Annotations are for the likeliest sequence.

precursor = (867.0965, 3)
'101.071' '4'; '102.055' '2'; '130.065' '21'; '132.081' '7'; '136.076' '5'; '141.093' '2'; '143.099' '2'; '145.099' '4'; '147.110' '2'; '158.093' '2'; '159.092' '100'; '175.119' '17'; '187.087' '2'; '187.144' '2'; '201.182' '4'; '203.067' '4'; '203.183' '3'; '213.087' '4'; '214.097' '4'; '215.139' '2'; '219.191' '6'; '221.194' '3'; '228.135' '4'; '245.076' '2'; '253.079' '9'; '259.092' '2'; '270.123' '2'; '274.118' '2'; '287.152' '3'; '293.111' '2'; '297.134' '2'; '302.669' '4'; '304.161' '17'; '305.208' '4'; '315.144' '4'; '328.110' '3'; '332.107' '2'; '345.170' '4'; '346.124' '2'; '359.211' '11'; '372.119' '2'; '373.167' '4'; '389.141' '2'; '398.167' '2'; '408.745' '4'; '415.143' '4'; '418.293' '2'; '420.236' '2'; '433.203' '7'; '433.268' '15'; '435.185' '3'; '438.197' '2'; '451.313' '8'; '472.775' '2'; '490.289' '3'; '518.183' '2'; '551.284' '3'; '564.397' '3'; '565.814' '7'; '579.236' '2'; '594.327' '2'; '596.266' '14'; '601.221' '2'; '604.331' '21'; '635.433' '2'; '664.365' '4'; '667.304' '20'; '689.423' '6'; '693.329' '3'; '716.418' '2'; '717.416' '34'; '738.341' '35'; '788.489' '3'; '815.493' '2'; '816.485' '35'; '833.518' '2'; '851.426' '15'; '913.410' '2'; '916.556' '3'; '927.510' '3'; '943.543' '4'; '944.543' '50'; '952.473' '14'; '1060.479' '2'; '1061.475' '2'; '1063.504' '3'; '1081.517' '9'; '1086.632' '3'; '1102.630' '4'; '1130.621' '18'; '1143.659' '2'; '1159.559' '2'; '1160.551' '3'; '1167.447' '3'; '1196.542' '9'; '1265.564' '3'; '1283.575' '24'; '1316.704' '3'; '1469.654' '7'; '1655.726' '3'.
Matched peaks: 175.119 is y1 +R, 304.161 is y2 +E, 433.203 is y3 +E, 596.266 is y4 +Y, 667.304 is y5 +A, 738.341 is y6 +A, 851.426 is y7 +I, 952.473 is y8 +T, 1081.517 is y9 +E, 1196.542 is y10 +D, 1283.575 is y11 +S, 1469.654 is y12 +W, 1655.726 is y13 +W, 433.268 is b1 +[iTRAQ8plex]-Q, 490.289 is b2 +G, 604.331 is b3 +N, 717.416 is b4 +L, 816.485 is b5 +V, 944.543 is b6 +Q, 1130.621 is b7 +W, 1316.704 is b8 +W, 158.093 is y1-NH3, 579.236 is y4-NH3, 1063.504 is y9-H2O, 1265.564 is y11-H2O, 927.510 is b6-NH3, 689.423 is a4, 788.489 is a5, 916.556 is a6, 1102.630 is a7, 187.144 is internal-TI-CO, 203.067 is internal-SD, 215.139 is internal-TI, 228.135 is internal-NL, 245.076 is internal-DE, 259.092 is internal-EE, 274.118 is internal-WS, 287.152 is internal-QW-CO, 293.111 is internal-YE, 315.144 is internal-QW, 332.107 is internal-SDE, 345.170 is internal-WW-CO, 346.124 is internal-DET, 373.167 is internal-WW, 435.185 is internal-AAYE, 518.183 is internal-WSDE, 101.071 is imm. Q, 102.055 is imm. E, 136.076 is imm. Y, 159.092 is imm. W
Sequence: [iTRAQ8plex]-QGNLVQWWSDETIAAYEER (prob. 99%)
Formula: C109[13C]7H171N30[15N]O37
Theoretical neutral mass: 2598.2657 Da
Intensity explained: 75%
Cleavages seen: 18 of 18
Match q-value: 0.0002
Observed mass: 2598.268 Da
Order not fixed by the main ion series: none

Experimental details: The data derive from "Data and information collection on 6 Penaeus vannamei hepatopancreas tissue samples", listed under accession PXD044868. organism=Penaeus vannamei. Shrimp (Penaeus vannamei) were injected with dsRNA against interferon regulatory factor (PvIRF) or control EGFP dsRNA, then infected with white spot syndrome virus 12 h later. Hepatopancreas was collected 12 h after infection, pooled into three subgroups per group, and profiled by iTRAQ quantitative proteomics. Sample conditions: material: hepatopancreas; treatment: white spot syndrome virus infection; time: 12 h post infection. The peptides result from digestion with trypsin. Mass spectrometer: Q Exactive HF.